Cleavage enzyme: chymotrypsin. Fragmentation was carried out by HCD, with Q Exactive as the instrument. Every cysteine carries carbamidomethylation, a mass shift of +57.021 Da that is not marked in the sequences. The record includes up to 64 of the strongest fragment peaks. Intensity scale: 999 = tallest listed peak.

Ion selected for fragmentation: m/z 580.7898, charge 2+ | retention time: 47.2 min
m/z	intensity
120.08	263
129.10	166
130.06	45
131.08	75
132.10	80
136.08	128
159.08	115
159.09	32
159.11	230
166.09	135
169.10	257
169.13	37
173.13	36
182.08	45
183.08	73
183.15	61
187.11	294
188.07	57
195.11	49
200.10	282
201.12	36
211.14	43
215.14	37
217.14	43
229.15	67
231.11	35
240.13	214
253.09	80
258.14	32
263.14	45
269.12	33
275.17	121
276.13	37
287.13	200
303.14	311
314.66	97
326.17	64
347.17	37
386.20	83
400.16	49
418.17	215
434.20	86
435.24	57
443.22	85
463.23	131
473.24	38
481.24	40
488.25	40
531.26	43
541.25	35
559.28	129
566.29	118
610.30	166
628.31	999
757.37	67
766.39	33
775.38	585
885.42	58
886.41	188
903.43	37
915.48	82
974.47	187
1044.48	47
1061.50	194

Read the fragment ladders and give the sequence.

With a charge of 2+, the precursor at m/z 580.7898 amounts to 1159.565 Da as a neutral molecule.

y ions, from the C-terminus, starting at water plus a proton (19.018):
y1 166.09: +147.07 = F
y2 303.14: +137.05 = H
y3 418.17: +115.03 = D
y5 628.31: +210.14 = a gap, perhaps L/I + P
y6 775.38: +147.07 = F
y7 903.43: +128.05 = Q
y8 974.47: +71.04 = A
y9 1061.50: +87.03 = S
Subtracting the last y ion from MH+: 99.07 = V

b ladder, read from the N-terminal end, beginning with a proton (1.007):
b2 187.11: +186.10 = a gap, perhaps S + V
b3 258.14: +71.03 = A
b4 386.20: +128.06 = Q

These steps get as far as VSAQF<gap 210.14>DHF, leaving the gaps open.

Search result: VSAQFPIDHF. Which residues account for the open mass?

PI accounts for the 210.14 gap (calc. 210.137).
Its calculated mass is 1159.566 Da, and the precursor gives 1159.565.

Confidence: very high, 99%
Marked peaks: 166.09 = y1; 303.14 = y2; 418.17 = y3; 628.31 = y5; 314.66 = y5++; 775.38 = y6; 903.43 = y7; 974.47 = y8; 1061.50 = y9; 187.11 = b2; 258.14 = b3; 386.20 = b4; 400.16 = y3-H2O; 610.30 = y5-H2O; 757.37 = y6-H2O; 885.42 = y7-H2O; 886.41 = y7-NH3; 443.22 = y7-H2O++; 1044.48 = y9-NH3; 169.10 = b2-H2O; 240.13 = b3-H2O; 159.11 = a2; 131.08 = int(SA-CO); 159.08 = int(SA); 183.15 = int(PI-CO); 200.10 = int(AQ); 211.14 = int(PI); 253.09 = int(DH); 269.12 = int(SAQ-H2O); 276.13 = int(QF); 287.13 = int(SAQ); 326.17 = int(PID); 347.17 = int(AQF); 434.20 = int(SAQF); 463.23 = int(PIDH); 473.24 = int(FPID); 120.08 = immonium F